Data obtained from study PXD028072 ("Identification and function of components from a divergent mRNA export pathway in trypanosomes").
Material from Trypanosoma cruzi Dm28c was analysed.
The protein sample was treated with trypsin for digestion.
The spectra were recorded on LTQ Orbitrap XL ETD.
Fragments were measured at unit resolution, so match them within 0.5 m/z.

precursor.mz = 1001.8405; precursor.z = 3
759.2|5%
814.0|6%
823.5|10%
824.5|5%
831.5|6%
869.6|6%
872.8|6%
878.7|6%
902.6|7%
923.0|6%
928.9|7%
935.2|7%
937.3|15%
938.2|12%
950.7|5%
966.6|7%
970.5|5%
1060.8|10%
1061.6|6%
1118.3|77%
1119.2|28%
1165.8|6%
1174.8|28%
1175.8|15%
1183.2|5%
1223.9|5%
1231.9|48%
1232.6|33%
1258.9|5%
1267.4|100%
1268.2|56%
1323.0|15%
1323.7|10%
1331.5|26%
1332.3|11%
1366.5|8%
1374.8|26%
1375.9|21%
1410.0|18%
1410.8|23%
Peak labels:
| m/z | ion |
|---|---|
| 831.5 | y7 |
| 902.6 | y8 |
| 759.2 | y13++ |
| 823.5 | y14++ |
| 937.3 | y16++ |
| 1060.8 | y18++ |
| 1118.3 | y19++ |
| 1174.8 | y20++ |
| 1231.9 | y21++ |
| 1267.4 | y22++ |
| 1331.5 | y23++ |
| 1374.8 | y24++ |
| 1410.0 | y25++ |
What it could be: {"ALASQANIDFVEVESREELAEWAGLQK": "99%"}
Modifications: none | Chemical formula: C132H207N35O45 | Theoretical neutral mass: 3002.4985 Da | Backbone bonds with an ion: 13 of 26 | Order not fixed by the main ion series: A1-L2, F10-V11, E12-V13, S15-L19, E21-K27